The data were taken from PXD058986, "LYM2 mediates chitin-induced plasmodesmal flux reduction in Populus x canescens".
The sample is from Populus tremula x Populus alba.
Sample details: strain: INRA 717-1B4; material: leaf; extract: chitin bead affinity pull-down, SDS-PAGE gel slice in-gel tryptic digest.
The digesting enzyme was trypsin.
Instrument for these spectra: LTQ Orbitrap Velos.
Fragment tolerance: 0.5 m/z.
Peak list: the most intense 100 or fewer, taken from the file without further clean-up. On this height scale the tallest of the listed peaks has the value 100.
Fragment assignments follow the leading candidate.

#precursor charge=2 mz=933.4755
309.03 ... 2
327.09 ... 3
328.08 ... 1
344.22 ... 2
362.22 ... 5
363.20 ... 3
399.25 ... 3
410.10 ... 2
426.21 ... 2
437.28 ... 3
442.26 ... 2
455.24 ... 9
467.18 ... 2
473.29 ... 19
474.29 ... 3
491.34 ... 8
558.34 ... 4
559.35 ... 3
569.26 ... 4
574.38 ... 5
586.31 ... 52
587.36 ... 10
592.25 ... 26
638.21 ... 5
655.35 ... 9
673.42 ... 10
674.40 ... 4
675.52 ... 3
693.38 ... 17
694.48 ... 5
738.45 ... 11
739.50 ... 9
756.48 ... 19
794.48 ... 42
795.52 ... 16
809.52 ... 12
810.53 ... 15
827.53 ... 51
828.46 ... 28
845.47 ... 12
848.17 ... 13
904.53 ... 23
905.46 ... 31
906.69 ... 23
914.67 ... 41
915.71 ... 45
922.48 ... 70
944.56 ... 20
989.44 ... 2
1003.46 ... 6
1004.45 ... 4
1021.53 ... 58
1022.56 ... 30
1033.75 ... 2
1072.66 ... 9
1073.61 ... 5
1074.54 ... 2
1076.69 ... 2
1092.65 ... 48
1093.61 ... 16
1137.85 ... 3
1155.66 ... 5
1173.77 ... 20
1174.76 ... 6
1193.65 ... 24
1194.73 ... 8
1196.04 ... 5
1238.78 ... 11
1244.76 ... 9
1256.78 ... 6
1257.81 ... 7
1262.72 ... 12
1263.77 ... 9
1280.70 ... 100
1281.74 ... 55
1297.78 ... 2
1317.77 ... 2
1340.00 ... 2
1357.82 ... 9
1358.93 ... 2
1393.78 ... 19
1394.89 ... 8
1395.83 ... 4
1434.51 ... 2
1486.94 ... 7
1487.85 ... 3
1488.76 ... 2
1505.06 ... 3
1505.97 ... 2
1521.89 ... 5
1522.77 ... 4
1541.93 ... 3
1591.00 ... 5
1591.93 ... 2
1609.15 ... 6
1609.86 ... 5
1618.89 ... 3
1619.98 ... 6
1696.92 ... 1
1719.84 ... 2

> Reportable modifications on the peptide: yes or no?
Yes, specifically carbamidomethylation on the N-terminus.

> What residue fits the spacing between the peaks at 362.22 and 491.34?
Taking the difference yields 129.12, in agreement with glutamate (E), residue mass 129.04.

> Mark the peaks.
362.22 (y3), 491.34 (y4), 592.25 (y5), 693.38 (y6), 794.48 (y7), 922.48 (y8), 1021.53 (y9), 1092.65 (y10), 1193.65 (y11), 1280.70 (y12), 1393.78 (y13), 1521.89 (y14), 473.29 (b4), 586.31 (b5), 673.42 (b6), 845.47 (b8), 944.56 (b9), 1072.66 (b10), 1173.77 (b11), 1618.89 (b15), 1719.84 (b16), 344.22 (y3-H2O), 574.38 (y5-H2O), 904.53 (y8-H2O), 905.46 (y8-NH3), 1003.46 (y9-H2O), 1262.72 (y12-H2O), 327.09 (b3-H2O), 455.24 (b4-H2O), 569.26 (b5-NH3), 655.35 (b6-H2O), 756.48 (b7-H2O), 827.53 (b8-H2O), 1155.66 (b11-H2O), 1256.78 (b12-H2O), 1257.81 (b12-NH3), 1357.82 (b13-H2O), 1486.94 (b14-H2O), 558.34 (a5), 587.36 (b5 iso1), 674.40 (b6 iso1), 694.48 (y6 iso1), 795.52 (y7 iso1), 1022.56 (y9 iso1), 1073.61 (b10 iso1), 1093.61 (y10 iso1), 1174.76 (b11 iso1), 1194.73 (y11 iso1), 1263.77 (y12-H2O iso1), 1281.74 (y12 iso1), 1358.93 (b13-H2O iso1), 1394.89 (y13 iso1), 1522.77 (y14 iso1)

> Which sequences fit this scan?
(+57.02)-LSSQISTAVQTTTENTK
Confidence: strong

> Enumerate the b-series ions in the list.
b4, b5, b6, b8, b9, b10, b11, b15 and b16.

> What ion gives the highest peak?
You are looking at y12 at m/z 1280.70, which corresponds to the last 12 residues (STAVQTTTENTK), charge 1+.